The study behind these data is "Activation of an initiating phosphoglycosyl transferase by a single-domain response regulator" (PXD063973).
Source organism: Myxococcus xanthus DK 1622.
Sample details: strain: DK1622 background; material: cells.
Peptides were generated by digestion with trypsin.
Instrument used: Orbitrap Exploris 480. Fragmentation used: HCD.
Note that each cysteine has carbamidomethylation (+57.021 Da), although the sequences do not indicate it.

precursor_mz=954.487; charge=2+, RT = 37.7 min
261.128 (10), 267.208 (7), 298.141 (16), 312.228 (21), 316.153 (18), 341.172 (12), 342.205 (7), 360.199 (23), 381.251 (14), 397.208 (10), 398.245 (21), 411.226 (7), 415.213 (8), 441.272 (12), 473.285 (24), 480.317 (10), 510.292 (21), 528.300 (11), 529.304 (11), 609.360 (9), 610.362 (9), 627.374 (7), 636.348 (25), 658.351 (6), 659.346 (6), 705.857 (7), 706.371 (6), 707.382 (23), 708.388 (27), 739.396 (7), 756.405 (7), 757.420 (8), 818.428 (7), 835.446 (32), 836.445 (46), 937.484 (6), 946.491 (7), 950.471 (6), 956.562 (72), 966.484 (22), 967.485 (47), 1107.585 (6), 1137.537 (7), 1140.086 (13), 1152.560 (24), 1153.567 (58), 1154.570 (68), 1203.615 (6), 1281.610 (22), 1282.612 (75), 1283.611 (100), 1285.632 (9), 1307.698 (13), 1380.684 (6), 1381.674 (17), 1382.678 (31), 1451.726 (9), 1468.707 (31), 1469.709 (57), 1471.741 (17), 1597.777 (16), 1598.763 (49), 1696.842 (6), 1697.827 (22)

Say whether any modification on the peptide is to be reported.
The answer is no.

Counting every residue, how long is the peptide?
16 residues in total.

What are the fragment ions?
- 298.141: int VES-H2O
- 312.228: b3
- 316.153: int VES
- 342.205: int LVE
- 360.199: y3
- 441.272: b4
- 473.285: y4
- 510.292: b5-H2O
- 528.300: b5
- 609.360: b6-H2O
- 627.374: b6
- 636.348: y5
- 707.382: y6
- 756.405: b7
- 818.428: y7-NH3
- 835.446: y7
- 966.484: y8
- 1152.560: y9
- 1281.610: y10
- 1380.684: y11

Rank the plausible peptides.
VLVESVEWMQAYLNAR
Estimated probability: 99%
Lower-ranked matches: none

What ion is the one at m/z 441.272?
m/z 441.272: b4, the first 4 residues (VLVE), charge 1+.

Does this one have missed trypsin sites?
None present.

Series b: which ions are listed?
b3, b4, b5, b6 and b7.